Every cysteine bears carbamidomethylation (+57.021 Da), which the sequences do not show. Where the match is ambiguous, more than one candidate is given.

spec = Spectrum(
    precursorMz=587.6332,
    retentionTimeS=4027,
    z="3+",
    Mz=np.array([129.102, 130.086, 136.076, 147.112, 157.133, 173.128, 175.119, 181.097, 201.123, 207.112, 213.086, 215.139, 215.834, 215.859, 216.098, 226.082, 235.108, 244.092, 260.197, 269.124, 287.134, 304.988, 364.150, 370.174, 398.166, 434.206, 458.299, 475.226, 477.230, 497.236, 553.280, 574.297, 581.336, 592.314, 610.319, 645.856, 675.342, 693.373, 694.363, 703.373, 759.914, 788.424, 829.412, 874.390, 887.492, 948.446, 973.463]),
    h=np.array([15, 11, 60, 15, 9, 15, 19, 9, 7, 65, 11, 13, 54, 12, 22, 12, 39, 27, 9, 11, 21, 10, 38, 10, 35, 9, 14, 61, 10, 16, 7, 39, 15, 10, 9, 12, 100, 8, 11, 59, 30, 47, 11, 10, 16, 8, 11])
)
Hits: {"AYELPDGQVITVGNER": 0.99}
Modified residues: none
Monoisotopic mass: 1759.8741 Da
Mass error: +2.1 ppm
Share of listed intensity explained: 63%
Neutral mass: 1759.878 Da
Labelled peaks:
136.076 Imm-Y
173.128 internal TV-28
175.119 y1
201.123 internal TV
207.112 a2
213.086 internal PD
215.139 internal IT
216.098 internal NE-28
226.082 internal NE-18
235.108 b2
244.092 internal NE
287.134 y2-17
364.150 b3
398.166 internal PDGQ
475.226 y4
477.230 b4
497.236 internal PDGQV
610.319 internal PDGQVI
675.342 y6
788.424 y7
874.390 b8
887.492 y8
973.463 b9

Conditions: The proteins underwent trypsin digestion. Mass spectrometer Q Exactive HF-X, fragmentation HCD.